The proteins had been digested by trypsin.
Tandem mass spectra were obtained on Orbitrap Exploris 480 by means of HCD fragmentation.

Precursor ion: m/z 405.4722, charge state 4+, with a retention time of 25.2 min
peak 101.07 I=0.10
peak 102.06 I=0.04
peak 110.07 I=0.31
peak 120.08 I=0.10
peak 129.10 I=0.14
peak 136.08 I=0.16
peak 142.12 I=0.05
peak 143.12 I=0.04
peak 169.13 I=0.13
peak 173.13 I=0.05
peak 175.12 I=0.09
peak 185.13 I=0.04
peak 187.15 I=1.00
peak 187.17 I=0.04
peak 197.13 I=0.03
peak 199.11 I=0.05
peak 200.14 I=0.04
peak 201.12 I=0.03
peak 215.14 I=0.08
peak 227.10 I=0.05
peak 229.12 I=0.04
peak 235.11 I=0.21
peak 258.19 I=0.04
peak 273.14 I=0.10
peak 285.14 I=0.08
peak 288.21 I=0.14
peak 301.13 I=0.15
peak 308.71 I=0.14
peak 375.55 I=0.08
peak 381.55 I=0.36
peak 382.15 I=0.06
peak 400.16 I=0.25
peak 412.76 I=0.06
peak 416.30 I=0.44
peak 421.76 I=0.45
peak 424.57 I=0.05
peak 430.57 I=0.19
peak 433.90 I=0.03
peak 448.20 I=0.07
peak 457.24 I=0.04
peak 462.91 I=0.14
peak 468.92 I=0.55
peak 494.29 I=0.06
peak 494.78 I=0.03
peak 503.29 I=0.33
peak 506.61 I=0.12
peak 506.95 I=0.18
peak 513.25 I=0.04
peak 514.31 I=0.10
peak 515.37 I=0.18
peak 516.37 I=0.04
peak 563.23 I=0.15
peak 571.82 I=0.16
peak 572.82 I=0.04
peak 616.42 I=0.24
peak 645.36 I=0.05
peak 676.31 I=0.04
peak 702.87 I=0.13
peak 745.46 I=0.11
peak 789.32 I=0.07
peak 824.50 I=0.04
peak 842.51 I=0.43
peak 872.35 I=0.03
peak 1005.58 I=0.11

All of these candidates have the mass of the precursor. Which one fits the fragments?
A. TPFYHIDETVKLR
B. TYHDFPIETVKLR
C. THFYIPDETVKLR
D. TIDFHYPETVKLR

Option: D; peptide: TIDFHYPETVKLR.

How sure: 99%
Fragment matches: 175.12 (y1); 288.21 (y2); 416.30 (y3); 515.37 (y4); 258.19 (y4++); 616.42 (y5); 308.71 (y5++); 745.46 (y6); 842.51 (y7); 421.76 (y7++); 1005.58 (y8); 503.29 (y8++); 571.82 (y9++); 381.55 (y9+++); 645.36 (y10++); 430.57 (y10+++); 702.87 (y11++); 468.92 (y11+++); 506.61 (y12+++); 215.14 (b2); 200.14 (y3-NH3++); 824.50 (y7-H2O); 412.76 (y7-H2O++); 494.29 (y8-H2O++); 494.78 (y8-NH3++); 197.13 (b2-H2O); 187.15 (a2); 173.13 (TV-CO internal); 199.11 (PE-CO internal); 201.12 (TV internal); 227.10 (PE internal); 229.12 (ID internal); 273.14 (HY-CO internal); 285.14 (FH internal); 301.13 (HY internal); 400.16 (DFH internal); 448.20 (FHY internal); 513.25 (IDFH internal); 563.23 (DFHY internal); 102.06 (immonium E); 110.07 (immonium H); 120.08 (immonium F); 136.08 (immonium Y); 506.95 (y12+++ M+1)